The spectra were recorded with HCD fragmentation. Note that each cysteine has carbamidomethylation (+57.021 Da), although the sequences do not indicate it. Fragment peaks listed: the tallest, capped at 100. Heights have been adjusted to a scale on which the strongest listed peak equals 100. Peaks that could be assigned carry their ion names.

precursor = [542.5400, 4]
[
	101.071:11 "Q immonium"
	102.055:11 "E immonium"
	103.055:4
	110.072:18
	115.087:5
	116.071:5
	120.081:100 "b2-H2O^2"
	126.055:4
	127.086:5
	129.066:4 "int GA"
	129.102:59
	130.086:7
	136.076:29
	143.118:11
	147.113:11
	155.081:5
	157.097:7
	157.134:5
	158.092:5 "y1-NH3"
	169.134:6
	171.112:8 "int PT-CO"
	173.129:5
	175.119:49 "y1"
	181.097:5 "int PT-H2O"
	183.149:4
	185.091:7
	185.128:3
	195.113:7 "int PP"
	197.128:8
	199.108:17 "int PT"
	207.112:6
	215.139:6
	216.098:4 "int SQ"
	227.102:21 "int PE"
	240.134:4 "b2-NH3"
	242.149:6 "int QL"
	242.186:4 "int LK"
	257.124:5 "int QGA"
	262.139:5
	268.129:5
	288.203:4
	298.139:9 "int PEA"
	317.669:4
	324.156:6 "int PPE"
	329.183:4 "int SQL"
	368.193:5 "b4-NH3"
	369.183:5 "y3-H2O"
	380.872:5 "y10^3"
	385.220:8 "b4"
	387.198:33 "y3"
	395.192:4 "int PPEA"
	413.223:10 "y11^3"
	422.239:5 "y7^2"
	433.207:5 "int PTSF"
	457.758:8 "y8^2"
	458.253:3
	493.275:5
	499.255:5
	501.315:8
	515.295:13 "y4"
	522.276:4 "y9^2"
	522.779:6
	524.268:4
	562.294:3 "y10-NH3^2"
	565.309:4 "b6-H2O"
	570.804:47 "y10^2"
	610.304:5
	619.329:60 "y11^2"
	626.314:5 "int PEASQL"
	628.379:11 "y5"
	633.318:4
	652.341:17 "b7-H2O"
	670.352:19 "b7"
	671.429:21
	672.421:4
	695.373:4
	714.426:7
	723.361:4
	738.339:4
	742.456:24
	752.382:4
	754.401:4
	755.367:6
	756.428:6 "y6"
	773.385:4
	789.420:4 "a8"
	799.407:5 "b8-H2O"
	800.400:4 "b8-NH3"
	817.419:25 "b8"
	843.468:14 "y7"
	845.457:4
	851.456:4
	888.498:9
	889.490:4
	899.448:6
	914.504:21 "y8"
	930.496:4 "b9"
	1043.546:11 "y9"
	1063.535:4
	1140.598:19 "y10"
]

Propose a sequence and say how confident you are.
KQGAPTSFLPPEASQLKPDR
ID confidence: 90%

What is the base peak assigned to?
Ion b2-H2O^2 is the peak at m/z 120.081: the first 2 residues (KQ), charge 2+ after loss of water.

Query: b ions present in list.
b4, b7, b8 and b9.

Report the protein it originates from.
Heterogeneous nuclear ribonucleoprotein U-like protein 1 (HNRNPUL1, Q9BUJ2), residues 146 to 165.

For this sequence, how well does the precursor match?
The m/z calculates to 542.5431, so the error is -5.7 ppm.